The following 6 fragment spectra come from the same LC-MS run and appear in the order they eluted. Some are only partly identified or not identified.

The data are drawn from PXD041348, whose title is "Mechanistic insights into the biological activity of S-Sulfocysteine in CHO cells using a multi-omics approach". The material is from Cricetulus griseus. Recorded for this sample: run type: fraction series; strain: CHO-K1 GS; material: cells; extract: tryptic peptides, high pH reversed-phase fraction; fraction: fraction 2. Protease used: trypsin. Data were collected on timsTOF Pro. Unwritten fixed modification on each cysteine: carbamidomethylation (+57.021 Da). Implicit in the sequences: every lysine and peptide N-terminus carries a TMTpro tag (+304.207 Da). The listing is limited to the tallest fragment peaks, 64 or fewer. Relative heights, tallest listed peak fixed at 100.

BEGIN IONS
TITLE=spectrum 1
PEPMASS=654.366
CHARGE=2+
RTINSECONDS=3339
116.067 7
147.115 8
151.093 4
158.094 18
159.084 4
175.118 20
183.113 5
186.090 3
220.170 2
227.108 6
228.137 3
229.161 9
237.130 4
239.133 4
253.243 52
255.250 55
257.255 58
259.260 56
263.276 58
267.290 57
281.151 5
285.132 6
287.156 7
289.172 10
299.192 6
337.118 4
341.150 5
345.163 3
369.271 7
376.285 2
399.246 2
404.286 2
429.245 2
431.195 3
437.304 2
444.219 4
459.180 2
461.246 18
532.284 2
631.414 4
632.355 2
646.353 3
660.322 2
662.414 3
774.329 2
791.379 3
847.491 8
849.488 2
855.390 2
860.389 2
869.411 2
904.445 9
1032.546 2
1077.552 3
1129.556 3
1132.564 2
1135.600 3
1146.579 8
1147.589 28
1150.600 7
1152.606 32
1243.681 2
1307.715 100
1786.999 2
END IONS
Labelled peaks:
175.118 y1
461.246 y4
791.379 y7
904.445 y8
404.286 b1
631.414 b3
847.491 b5
1032.546 b7
158.094 y1-NH3
444.219 y4-NH3
774.329 y7-NH3
376.285 a1
Rank 1: VLNTDQGTR
P(correct): 90%
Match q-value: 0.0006; Neutral mass: 1306.717 Da

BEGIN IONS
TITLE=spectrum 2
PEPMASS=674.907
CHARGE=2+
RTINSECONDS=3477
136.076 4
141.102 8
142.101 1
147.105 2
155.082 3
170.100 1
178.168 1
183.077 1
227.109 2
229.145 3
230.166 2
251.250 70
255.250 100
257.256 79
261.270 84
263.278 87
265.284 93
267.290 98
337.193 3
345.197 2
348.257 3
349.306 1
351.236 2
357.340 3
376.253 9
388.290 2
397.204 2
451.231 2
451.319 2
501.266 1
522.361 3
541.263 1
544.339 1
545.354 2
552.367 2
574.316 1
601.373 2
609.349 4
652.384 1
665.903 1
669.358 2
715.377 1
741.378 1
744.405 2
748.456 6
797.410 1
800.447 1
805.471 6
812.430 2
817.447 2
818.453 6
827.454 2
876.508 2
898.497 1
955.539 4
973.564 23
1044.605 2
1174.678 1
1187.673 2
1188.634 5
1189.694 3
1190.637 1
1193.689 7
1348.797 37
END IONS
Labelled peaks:
451.319 y1
805.471 y4
973.564 y6
376.253 b1
544.339 b3
898.497 b6
955.539 y6-H2O
348.257 a1
665.903 precursor-H2O++
Rank 1: AAPQPEK
P(correct): 65%
Neutral mass: 1347.799 Da

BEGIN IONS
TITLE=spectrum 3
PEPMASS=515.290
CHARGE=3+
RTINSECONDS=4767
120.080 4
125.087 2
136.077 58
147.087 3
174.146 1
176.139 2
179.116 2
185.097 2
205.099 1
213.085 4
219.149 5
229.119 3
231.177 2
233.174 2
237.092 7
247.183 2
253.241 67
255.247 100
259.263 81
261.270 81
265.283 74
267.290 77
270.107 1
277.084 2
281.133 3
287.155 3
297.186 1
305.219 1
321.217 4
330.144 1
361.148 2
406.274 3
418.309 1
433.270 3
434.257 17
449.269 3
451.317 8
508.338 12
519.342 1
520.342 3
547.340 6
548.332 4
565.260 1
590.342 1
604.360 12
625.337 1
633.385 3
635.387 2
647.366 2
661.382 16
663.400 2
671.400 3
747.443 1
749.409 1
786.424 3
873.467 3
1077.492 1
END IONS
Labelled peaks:
451.317 y1
508.338 y2
671.400 y3
786.424 y4
434.257 b1
547.340 b2
604.360 b3
661.382 b4
873.467 b6
519.342 a2
633.385 a4
136.077 imm. Y
Rank 1: ELGGPDYGK
P(correct): 99%
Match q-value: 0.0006; Neutral mass: 1542.848 Da

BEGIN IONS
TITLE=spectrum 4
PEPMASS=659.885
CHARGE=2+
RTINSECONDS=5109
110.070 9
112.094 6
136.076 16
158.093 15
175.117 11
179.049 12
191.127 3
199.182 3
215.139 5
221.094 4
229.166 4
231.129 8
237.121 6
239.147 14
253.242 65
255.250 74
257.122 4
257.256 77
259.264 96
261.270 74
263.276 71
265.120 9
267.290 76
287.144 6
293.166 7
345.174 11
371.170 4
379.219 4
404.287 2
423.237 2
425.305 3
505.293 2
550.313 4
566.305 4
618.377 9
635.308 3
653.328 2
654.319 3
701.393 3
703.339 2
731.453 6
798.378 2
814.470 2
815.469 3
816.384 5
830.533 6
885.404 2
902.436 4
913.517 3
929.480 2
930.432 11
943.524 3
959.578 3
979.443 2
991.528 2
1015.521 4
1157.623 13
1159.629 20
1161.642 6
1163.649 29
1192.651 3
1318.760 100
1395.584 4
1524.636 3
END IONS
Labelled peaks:
175.117 y1
701.393 y6
814.470 y7
943.524 y8
505.293 b2
618.377 b3
731.453 b4
830.533 b5
959.578 b6
158.093 y1-NH3
1318.760 precursor
Rank 1: AELLVEQGR
P(correct): 90%
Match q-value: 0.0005; Neutral mass: 1317.755 Da

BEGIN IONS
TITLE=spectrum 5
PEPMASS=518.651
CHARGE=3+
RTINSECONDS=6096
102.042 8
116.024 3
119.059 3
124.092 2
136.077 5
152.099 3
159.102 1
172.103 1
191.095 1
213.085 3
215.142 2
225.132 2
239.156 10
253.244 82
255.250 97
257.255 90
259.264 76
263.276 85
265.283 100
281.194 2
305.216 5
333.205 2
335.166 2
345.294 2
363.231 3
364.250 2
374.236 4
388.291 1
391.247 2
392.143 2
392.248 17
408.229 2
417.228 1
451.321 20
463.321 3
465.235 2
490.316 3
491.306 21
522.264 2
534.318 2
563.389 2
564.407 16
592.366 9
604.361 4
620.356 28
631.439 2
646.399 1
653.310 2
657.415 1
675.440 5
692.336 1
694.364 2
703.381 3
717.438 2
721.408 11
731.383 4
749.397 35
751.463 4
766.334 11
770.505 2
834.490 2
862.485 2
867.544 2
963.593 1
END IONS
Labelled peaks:
451.321 y1
564.407 y2
392.248 b1
491.306 b2
620.356 b3
749.397 b4
862.485 b5
675.440 y3-NH3
731.383 b4-H2O
364.250 a1
463.321 a2
592.366 a3
721.408 a4
834.490 a5
305.216 cleaved tag
Rank 1: SVEELQLK
P(correct): 99%
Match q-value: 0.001; Neutral mass: 1552.931 Da

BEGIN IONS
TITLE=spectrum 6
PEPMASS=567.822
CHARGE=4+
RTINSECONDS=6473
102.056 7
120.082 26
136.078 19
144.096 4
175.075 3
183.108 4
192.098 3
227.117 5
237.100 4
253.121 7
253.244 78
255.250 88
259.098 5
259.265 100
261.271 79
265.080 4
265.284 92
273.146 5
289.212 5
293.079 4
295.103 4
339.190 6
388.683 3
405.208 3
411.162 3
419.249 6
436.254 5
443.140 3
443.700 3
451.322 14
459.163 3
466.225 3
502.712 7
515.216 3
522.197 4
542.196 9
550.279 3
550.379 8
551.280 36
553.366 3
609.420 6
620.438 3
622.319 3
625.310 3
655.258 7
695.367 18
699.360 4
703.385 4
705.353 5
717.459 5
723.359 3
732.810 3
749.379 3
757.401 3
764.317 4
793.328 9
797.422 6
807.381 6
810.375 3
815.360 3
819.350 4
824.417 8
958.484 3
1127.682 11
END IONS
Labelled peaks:
451.322 y1
1127.682 y4
419.249 b1
695.367 b3
824.417 b4
807.381 b4-NH3
102.056 imm. E
120.082 imm. F
Rank 1: NFEEVAFDEKK
P(correct): 90%
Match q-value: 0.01; Neutral mass: 2267.259 Da